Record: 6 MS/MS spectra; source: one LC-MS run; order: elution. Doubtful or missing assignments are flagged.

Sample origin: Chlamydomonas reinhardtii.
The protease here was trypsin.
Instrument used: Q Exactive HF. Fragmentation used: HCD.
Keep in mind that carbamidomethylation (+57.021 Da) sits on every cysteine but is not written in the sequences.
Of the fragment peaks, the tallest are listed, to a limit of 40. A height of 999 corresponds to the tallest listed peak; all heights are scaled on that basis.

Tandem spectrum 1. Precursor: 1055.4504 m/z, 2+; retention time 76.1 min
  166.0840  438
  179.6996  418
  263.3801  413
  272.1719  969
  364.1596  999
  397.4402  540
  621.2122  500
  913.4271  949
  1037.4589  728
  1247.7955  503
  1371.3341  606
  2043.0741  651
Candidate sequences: no confident match

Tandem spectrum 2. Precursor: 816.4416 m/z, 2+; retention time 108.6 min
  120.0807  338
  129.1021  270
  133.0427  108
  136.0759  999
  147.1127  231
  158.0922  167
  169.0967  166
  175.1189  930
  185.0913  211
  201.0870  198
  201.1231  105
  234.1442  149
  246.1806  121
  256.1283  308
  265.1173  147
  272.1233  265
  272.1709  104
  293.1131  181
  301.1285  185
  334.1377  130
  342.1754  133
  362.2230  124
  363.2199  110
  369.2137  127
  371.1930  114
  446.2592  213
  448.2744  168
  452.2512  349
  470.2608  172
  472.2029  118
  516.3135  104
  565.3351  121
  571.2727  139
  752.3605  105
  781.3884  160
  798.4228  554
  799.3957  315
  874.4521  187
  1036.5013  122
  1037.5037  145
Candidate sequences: unidentified

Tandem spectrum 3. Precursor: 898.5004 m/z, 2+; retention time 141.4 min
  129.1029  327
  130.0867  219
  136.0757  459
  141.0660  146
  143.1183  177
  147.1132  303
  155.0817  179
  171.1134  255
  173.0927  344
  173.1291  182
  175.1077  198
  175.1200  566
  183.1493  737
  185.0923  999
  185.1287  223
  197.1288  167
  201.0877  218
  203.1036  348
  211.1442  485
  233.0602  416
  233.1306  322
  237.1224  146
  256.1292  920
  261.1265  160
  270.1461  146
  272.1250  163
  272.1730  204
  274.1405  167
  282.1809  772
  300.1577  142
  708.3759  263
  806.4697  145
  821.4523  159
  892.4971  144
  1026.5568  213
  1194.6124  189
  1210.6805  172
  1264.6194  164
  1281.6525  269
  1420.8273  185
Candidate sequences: no reliable match

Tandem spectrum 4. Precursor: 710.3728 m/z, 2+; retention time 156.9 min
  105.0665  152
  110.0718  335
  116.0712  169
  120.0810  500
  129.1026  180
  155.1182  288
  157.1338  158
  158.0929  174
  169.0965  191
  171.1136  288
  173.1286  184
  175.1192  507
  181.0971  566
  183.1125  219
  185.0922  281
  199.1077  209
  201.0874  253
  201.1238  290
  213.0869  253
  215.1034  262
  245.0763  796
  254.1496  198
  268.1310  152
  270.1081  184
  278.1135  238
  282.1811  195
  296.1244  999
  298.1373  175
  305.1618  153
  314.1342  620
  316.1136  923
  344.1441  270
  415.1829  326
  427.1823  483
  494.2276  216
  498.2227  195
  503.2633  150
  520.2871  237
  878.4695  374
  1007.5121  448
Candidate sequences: unknown

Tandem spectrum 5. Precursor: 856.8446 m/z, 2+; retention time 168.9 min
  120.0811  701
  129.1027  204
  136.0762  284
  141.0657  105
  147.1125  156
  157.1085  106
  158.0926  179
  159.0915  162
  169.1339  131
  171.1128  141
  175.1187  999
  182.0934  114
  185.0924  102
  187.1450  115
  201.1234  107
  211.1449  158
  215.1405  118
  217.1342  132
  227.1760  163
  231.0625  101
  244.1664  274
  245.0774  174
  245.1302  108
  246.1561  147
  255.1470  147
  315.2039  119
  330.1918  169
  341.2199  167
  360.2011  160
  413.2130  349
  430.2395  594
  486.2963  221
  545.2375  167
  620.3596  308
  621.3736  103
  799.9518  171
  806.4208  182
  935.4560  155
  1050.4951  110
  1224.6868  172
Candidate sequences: not identified

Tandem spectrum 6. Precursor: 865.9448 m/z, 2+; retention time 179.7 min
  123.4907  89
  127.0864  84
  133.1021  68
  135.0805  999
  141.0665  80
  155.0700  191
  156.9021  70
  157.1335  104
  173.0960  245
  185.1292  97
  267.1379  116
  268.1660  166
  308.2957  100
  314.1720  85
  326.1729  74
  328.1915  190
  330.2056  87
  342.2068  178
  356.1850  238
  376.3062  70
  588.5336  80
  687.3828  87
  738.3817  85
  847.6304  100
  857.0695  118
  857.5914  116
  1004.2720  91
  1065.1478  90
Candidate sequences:
- AIEGTDSGLSIDPATRK (55%)
Ions assigned: 687.3828 y6 | 185.1292 b2 | 314.1720 b3 | 157.1335 a2